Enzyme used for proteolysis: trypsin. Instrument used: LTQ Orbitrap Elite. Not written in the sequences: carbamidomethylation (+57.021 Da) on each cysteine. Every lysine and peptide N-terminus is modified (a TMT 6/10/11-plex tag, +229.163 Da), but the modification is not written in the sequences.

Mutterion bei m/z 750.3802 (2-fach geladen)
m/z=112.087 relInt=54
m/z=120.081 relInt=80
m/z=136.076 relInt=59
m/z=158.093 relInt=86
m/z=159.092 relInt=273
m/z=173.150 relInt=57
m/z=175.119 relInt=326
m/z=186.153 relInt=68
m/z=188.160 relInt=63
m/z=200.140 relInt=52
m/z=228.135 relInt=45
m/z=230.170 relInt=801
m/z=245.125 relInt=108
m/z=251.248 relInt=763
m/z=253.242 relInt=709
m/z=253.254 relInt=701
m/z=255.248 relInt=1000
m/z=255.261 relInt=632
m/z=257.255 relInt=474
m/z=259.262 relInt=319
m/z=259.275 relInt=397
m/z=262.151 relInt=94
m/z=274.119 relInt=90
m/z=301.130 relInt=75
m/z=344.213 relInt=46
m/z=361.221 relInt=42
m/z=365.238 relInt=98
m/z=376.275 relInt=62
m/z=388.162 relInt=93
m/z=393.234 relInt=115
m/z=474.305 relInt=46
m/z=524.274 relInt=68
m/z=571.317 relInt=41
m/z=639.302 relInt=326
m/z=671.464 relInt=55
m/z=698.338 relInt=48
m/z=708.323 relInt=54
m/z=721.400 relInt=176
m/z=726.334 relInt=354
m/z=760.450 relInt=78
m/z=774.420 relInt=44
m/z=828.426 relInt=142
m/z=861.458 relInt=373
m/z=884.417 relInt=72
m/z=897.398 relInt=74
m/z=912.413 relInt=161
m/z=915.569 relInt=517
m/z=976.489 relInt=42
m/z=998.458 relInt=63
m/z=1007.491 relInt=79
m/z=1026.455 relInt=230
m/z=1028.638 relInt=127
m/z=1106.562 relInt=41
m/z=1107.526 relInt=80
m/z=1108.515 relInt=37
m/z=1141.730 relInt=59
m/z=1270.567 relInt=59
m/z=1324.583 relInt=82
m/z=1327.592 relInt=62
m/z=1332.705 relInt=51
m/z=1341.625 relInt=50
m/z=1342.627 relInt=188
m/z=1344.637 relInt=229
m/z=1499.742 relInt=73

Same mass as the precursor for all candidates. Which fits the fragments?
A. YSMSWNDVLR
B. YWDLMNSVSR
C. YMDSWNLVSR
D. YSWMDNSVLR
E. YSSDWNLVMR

C
b and y ions matched: 6 for A, 5 for B, 14 for C, 6 for D and 3 for E.

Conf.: 0.99
Peak labels:
* 230.17 = cleaved tag
* 861.46 = y7
* 726.33 = b4
* 639.30 = b3
* 175.12 = y1
* 159.09 = W immonium
* 1026.46 = b6
* 912.41 = b5
* 393.23 = b1
* 245.13 = y2-NH3
* 365.24 = a1
* 262.15 = y2
* 388.16 = int(SWN)
* 158.09 = y1-NH3
* 1107.53 = y9
* 884.42 = a5
* 524.27 = b2
* 998.46 = a6
* 136.08 = Y immonium
* 112.09 = R-NH3 immonium
* 708.32 = b4-H2O
* 698.34 = a4
* 474.31 = y4
* 774.42 = y6
* 361.22 = y3
* 976.49 = y8
* 571.32 = y5-NH3
Further peaks fit a co-eluting peptide: NKVDLIVGNDGAFSAIR/3 at m/z 749.77, with y7 721.40, b4 915.57, y10 1007.49, y11 1106.56, b6 1141.73